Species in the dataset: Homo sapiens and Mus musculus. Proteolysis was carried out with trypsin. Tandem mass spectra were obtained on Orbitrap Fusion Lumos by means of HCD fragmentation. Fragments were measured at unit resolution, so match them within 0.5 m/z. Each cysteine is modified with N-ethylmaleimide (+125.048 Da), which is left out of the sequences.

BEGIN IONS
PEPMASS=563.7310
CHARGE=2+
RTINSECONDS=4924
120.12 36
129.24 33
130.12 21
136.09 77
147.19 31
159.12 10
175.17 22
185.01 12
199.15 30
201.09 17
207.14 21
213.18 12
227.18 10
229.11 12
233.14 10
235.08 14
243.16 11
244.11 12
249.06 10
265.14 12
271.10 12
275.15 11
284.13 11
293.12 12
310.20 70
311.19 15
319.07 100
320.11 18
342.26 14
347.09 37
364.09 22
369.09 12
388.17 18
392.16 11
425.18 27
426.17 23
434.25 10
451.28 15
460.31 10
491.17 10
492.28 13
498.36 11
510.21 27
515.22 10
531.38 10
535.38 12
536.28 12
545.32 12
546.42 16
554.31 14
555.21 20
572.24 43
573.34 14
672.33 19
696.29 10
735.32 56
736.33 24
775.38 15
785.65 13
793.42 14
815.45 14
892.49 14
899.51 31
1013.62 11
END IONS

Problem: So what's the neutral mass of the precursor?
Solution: 1125.447 Da, the result of (m/z minus 1.00728) times 2.

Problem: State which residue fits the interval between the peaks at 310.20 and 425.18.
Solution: For a gap of 114.98, the match is aspartate (D), with residue mass 115.03.

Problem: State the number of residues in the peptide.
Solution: A total of 7 residues.

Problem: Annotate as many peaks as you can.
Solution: y1 (147.19) | y2 (310.20) | y3 (425.18) | y4 (572.24) | y5 (735.32) | b2 (392.16) | b3 (555.21) | y1-H2O (129.24) | y2-NH3 (293.12) | y4-H2O (554.31) | a1 (201.09) | a2 (364.09) | imm(F) (120.12) | imm(Y) (136.09) | y4 iso1 (573.34) | y5 iso1 (736.33)

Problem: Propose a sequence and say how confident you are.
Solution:
- CYYFDYK - secure, 99%

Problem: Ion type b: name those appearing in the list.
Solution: b2 and b3.

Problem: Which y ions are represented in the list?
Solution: y1, y2, y3, y4 and y5.

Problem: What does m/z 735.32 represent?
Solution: At m/z 735.32 the ion is y5, which denotes the last 5 residues (YFDYK), charge 1+.